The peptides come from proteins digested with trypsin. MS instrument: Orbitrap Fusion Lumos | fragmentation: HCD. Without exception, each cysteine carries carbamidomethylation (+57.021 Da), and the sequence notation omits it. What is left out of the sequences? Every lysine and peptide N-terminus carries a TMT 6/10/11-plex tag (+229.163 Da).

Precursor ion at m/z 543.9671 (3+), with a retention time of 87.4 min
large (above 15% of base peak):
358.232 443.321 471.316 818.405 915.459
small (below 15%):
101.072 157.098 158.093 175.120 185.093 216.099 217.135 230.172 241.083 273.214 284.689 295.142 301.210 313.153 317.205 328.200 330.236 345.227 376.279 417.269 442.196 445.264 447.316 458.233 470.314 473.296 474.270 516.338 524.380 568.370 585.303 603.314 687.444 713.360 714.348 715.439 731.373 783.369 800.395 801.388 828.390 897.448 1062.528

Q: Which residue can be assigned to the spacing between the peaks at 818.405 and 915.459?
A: The residue mass of proline (P) is 97.053, which matches the gap of 97.054.

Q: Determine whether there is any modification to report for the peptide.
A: None.

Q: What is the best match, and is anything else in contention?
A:
1. AGIPFPSQEEGLR, probability 99%

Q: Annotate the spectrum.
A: 175.12 is y1 +R, 345.23 is y3 +GL, 474.27 is y4 +E, 603.31 is y5 +E, 731.37 is y6 +Q, 818.41 is y7 +S, 915.46 is y8 +P, 458.23 is y8++, 1062.53 is y9 +F, 301.21 is b1 +A, 358.23 is b2 +G, 471.32 is b3 +I, 568.37 is b4 +P, 715.44 is b5 +F, 158.09 is y1-NH3, 328.20 is y3-NH3, 585.30 is y5-H2O, 713.36 is y6-H2O, 714.35 is y6-NH3, 800.40 is y7-H2O, 897.45 is y8-H2O, 273.21 is a1, 330.24 is a2, 443.32 is a3, 687.44 is a5, 157.10 is internal PS-CO, 185.09 is internal PS, 216.10 is internal SQ, 295.14 is internal PSQ-H2O, 313.15 is internal PSQ, 442.20 is internal PSQE, 101.07 is Imm-Q, 230.17 is tag ion

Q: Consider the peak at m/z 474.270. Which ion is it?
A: m/z: 474.270 | Ion: y4 | Description: the last 4 residues (EGLR), charge 1+

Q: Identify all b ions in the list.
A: b1, b2, b3, b4 and b5.